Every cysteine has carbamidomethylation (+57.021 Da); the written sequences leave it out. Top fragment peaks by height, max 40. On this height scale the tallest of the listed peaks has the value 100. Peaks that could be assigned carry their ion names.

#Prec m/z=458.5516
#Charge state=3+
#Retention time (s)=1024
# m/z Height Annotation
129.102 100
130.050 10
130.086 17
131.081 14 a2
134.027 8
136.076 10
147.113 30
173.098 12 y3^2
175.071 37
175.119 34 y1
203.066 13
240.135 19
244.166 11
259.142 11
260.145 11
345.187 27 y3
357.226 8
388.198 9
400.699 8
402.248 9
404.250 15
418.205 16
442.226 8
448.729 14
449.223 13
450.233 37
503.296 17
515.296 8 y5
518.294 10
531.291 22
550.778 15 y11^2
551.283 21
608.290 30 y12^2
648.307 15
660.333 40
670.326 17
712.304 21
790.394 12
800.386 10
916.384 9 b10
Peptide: GTDGRAGEDGIP(ox)GR (possible, 40%)
Observed mass: 1372.633 Da

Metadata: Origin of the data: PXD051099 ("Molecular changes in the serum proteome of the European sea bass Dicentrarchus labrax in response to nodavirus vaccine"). Derived from Dicentrarchus labrax. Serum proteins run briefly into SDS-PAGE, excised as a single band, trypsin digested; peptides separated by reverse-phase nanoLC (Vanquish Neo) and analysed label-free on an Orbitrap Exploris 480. Conditions of this sample: material: blood serum. Proteolysis: trypsin. The spectra were recorded on Orbitrap Exploris 480.